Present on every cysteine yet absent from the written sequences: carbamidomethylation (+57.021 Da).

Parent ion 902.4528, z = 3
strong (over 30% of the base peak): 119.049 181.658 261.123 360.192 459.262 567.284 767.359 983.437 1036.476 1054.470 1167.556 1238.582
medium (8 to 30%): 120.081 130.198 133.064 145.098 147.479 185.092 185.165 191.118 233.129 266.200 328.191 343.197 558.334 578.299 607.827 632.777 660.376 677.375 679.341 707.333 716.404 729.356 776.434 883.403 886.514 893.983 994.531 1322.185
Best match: AFPYVVVTGIAM(ox)TTALATDAETTW(diox)K (0.40)
Peak assignments: 1054.47 y9+, 983.44 y8+, 1167.56 y10+, 459.26 internal PYVV, 360.19 internal PYV, 767.36 y6+, 261.12 internal PY, 1238.58 y11+, 567.28 y4+, 1036.48 y9-H2O+, 120.08 imm. F, 677.38 b6+, 776.43 b7+, 578.30 b5+, 233.13 internal PY-CO, 558.33 internal PYVVV, 191.12 a2+, 343.20 internal TGIA

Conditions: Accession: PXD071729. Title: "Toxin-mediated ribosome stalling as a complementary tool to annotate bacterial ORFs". The sample comes from Mycobacterium tuberculosis H37Rv. The proteins were cleaved with trypsin. Measurements were performed with Orbitrap Eclipse as the instrument.